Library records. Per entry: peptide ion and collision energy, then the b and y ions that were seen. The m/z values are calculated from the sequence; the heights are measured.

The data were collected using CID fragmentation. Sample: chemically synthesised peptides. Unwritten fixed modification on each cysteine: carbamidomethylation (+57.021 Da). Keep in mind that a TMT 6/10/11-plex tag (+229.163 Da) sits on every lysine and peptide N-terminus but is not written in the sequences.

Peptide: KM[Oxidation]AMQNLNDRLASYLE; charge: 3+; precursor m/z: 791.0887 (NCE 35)
{532.8035, 0.143} (b5 2+), {589.8250, 0.429} (b6 2+), {646.3669, 0.143} (b7 2+), {695.3610, 0.429} (y6), {703.3884, 0.143} (b8 2+)
{718.3624, 0.429} (y12 2+), {734.4635, 0.286} (b2), {760.9019, 0.571} (b9 2+), {851.4622, 0.571} (y7), {931.0131, 0.429} (b12 2+)
{974.5291, 0.429} (b13 2+), {1056.0608, 1.000} (b14 2+), {1080.5320, 0.571} (y9), {1112.6028, 0.286} (b15 2+)

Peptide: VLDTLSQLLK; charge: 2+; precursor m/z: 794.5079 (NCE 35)
{329.2386, 0.240} (b1), {376.2757, 0.260} (y1), {442.3227, 0.160} (b2), {489.3598, 0.190} (y2), {557.3496, 1.000} (b3)
{602.4438, 0.150} (y3), {630.3923, 0.030} (y9 2+), {658.3973, 0.150} (b4), {730.5024, 0.090} (y4), {771.4814, 0.190} (b5)
{817.5345, 0.260} (y5), {858.5134, 0.090} (b6), {930.6185, 0.110} (y6), {986.5720, 0.130} (b7), {1031.6663, 0.920} (y7)
{1099.6560, 0.190} (b8), {1146.6931, 0.260} (y8), {1212.7401, 0.170} (b9), {1259.7772, 0.360} (y9)

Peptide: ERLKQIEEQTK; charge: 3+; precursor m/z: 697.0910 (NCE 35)
{359.2128, 0.080} (b1), {376.2757, 0.360} (y1), {477.3234, 0.320} (y2), {493.3316, 0.160} (b4 2+), {515.3139, 0.120} (b2)
{557.3608, 0.440} (b5 2+), {605.3820, 0.600} (y3), {613.9029, 0.480} (b6 2+), {628.3979, 0.080} (b3), {678.4242, 0.880} (b7 2+)
{731.4375, 0.120} (y8 2+), {734.4246, 0.760} (y4), {742.9455, 1.000} (b8 2+), {787.9796, 0.240} (y9 2+), {806.9748, 0.600} (b9 2+)
{857.4986, 0.360} (b10 2+), {863.4672, 0.280} (y5), {866.0301, 0.440} (y10 2+), {976.5513, 0.120} (y6), {985.6559, 0.040} (b4)
{1104.6099, 0.080} (y7), {1355.8411, 0.040} (b7)

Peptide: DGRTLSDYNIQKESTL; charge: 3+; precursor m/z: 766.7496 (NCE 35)
{279.6635, 0.010} (b3 2+), {330.1873, 0.010} (b4 2+), {345.1971, 0.300} (b1), {386.7294, 0.020} (b5 2+), {402.2186, 0.010} (b2)
{430.2454, 0.040} (b6 2+), {487.7589, 0.810} (b7 2+), {558.3197, 0.030} (b3), {569.2905, 0.030} (b8 2+), {626.3120, 0.160} (b9 2+)
{659.3674, 0.030} (b4), {682.8540, 0.150} (b10 2+), {720.3826, 0.010} (y10 2+), {746.8833, 0.070} (b11 2+), {806.4821, 0.110} (y5)
{820.4407, 0.020} (y12 2+), {859.4835, 0.010} (b6), {925.5123, 0.030} (b12 2+), {934.5406, 0.110} (y6), {974.5104, 0.050} (b7)
{977.5258, 1.000} (y15 2+), {990.0336, 0.030} (b13 2+), {1033.5496, 0.010} (b14 2+), {1047.6248, 0.060} (y7), {1161.6677, 0.040} (y8)
{1251.6167, 0.020} (b9), {1324.7310, 0.310} (y9)

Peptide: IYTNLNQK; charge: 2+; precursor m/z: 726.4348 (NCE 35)
{343.2543, 0.444} (b1), {376.2757, 0.222} (y1), {473.7796, 0.014} (y6 2+), {504.3343, 0.222} (y2), {506.3176, 0.361} (b2)
{555.3113, 0.042} (y7 2+), {607.3653, 0.375} (b3), {618.3773, 0.389} (y3), {721.4082, 0.056} (b4), {731.4613, 0.083} (y4)
{834.4922, 0.236} (b5), {845.5042, 0.333} (y5), {946.5519, 0.458} (y6), {948.5352, 0.167} (b6), {1076.5938, 0.194} (b7)
{1109.6152, 1.000} (y7)

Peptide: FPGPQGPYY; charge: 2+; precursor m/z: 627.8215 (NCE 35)
{345.1445, 0.030} (y2), {377.2386, 1.000} (b1), {442.1973, 0.290} (y3), {474.2914, 0.040} (b2), {499.2187, 0.400} (y4)
{531.3129, 0.120} (b3), {724.3301, 0.070} (y6), {756.4242, 0.570} (b5), {781.3515, 0.020} (y7), {813.4457, 0.400} (b6)
{878.4043, 0.860} (y8), {1073.5618, 0.070} (b8)

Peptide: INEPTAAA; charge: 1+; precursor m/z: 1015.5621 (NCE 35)
{343.2543, 0.100} (b1), {430.2296, 0.070} (y5), {457.2972, 0.230} (b2), {559.2722, 0.010} (y6), {586.3398, 1.000} (b3)
{673.3151, 0.030} (y7), {683.3926, 0.070} (b4), {784.4402, 0.230} (b5), {855.4774, 0.740} (b6), {926.5145, 0.980} (b7)

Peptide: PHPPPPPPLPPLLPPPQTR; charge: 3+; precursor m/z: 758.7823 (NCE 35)
{276.1666, 0.020} (y2), {281.1710, 0.010} (b3 2+), {329.6974, 0.020} (b4 2+), {348.1954, 0.030} (y6 2+), {378.2237, 0.020} (b5 2+)
{404.7374, 0.020} (y7 2+), {426.7501, 0.060} (b6 2+), {461.2794, 0.020} (y8 2+), {464.2819, 0.130} (b2), {475.2765, 0.090} (b7 2+)
{501.2780, 0.030} (y4), {509.8058, 0.030} (y9 2+), {523.8029, 0.020} (b8 2+), {558.3322, 1.000} (y10 2+), {561.3347, 0.030} (b3)
{580.3449, 0.240} (b9 2+), {598.3307, 0.050} (y5), {614.8743, 0.030} (y11 2+), {628.8713, 0.140} (b10 2+), {658.3874, 0.090} (b4)
{663.4006, 0.030} (y12 2+), {677.3976, 0.030} (b11 2+), {695.3835, 0.530} (y6), {711.9270, 0.050} (y13 2+), {733.9397, 0.150} (b12 2+)
{790.4818, 0.440} (b13 2+), {808.4676, 0.100} (y7), {839.0081, 0.030} (b14 2+), {852.4929, 0.030} (b6), {857.5062, 0.050} (y16 2+)
{887.5345, 0.020} (b15 2+), {906.0325, 0.270} (y17 2+), {921.5516, 0.070} (y8), {936.0609, 0.010} (b16 2+), {949.5457, 0.080} (b7)
{974.5620, 0.020} (y18 2+), {1000.0901, 0.020} (b17 2+), {1018.6044, 0.110} (y9), {1050.6140, 0.060} (b18 2+), {1115.6571, 0.110} (y10)
{1159.6825, 0.530} (b9), {1228.7412, 0.010} (y11), {1325.7939, 0.020} (y12)

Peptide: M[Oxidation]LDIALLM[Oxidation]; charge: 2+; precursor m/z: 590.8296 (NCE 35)
{166.0532, 0.030} (y1), {279.1373, 0.410} (y2), {392.2214, 0.230} (y3), {463.2585, 0.100} (y4), {576.3425, 0.030} (y5)
{605.3166, 0.020} (b3), {718.4007, 0.120} (b4), {789.4378, 0.420} (b5), {902.5219, 0.950} (b6), {1015.6059, 1.000} (b7)

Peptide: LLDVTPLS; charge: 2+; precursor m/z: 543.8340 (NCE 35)
{219.1339, 0.011} (y2), {316.1867, 0.584} (y3), {343.2543, 0.034} (b1), {417.2344, 0.079} (y4), {456.3383, 0.045} (b2)
{516.3028, 0.281} (y5), {571.3653, 0.011} (b3), {670.4337, 0.124} (b4), {744.4138, 0.034} (y7), {771.4814, 1.000} (b5)
{981.6182, 0.011} (b7)

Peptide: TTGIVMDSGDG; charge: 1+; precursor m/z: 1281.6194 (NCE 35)
{432.2656, 0.050} (b2), {489.2870, 0.180} (b3), {602.3711, 0.380} (b4), {701.4395, 0.380} (b5), {832.4800, 0.200} (b6)
{850.3611, 0.010} (y9), {947.5070, 1.000} (b7), {951.4088, 0.010} (y10), {1034.5389, 0.150} (b8), {1091.5604, 0.080} (b9)
{1206.5874, 0.780} (b10)